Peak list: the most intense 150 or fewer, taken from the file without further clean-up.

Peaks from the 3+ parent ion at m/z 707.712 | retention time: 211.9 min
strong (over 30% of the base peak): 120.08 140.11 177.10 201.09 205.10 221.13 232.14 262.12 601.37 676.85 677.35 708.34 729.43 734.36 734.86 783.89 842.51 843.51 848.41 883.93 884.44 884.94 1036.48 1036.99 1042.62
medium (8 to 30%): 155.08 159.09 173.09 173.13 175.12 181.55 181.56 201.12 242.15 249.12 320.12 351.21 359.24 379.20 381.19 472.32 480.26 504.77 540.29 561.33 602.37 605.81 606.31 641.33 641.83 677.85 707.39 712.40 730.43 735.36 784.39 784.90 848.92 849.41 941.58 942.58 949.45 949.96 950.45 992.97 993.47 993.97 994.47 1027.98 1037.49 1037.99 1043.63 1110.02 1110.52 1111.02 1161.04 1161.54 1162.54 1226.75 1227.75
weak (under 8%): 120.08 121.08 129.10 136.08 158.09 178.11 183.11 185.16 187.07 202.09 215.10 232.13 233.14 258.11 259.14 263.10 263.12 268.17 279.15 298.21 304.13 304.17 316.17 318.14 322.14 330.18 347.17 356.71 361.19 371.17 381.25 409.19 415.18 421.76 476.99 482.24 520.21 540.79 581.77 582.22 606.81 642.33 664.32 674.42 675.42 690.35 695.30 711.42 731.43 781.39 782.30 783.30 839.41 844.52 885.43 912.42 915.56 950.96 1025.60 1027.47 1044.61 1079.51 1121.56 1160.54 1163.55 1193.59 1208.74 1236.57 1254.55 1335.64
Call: AEFGDFDIK[+56.0262]TVLQEIK[+56.0262]R
Chance of being right: 90%
Lower-ranked matches: none found
Mods: propionylation on K9 and propionylation on K16; Molecular formula: C97H153N23O30; Calculated mass: 2120.1154 Da; Bonds covered: 12 of 16; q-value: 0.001; Protein's organism: Homo sapiens; Observed mass: 2120.114 Da; Order not shown by the fragments: A1-E2, F3-D5, F6-D7
Labelled peaks: y1 (175.12), y2 (359.24), y3 (472.32), y4 (601.37), y5 (729.43), y6 (842.51), y6^2 (421.76), y7 (941.58), y8 (1042.62), y9 (1226.75), b2 (201.09), b5 (520.21), b7 (782.30), b9 (1079.51), y1-NH3 (158.09), y5-H2O (711.42), y5-NH3 (712.40), y8-NH3 (1025.60), y9-H2O (1208.74), b10-H2O^2 (581.77), a2 (173.09), int(FGD) (320.12), Imm-F (120.08), Imm-F iso1 (121.08), b2 iso1 (202.09), y4 iso1 (602.37), y5 iso1 (730.43), y5 iso2 (731.43), b7 iso1 (783.30), y6 iso1 (843.51), y6 iso2 (844.52), y7 iso1 (942.58), y8 iso1 (1043.63), y9 iso1 (1227.75)

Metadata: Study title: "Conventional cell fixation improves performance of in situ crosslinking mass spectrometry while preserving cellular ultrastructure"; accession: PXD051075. Organisms in this study: Escherichia coli and Homo sapiens. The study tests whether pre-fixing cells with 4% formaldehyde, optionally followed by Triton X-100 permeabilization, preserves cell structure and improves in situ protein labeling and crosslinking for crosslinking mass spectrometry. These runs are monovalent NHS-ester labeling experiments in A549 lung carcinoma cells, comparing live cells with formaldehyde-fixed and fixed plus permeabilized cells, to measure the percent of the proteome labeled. Sample details: strain: A549; material: cells; treatment: 4% formaldehyde fixation; dose: 1 mM labeling reagent; time: 30 min labeling; medium: Ham's F-12K with 10% FBS. For digestion, trypsin was used. The instrument was Orbitrap Eclipse, and the fragmentation method was HCD.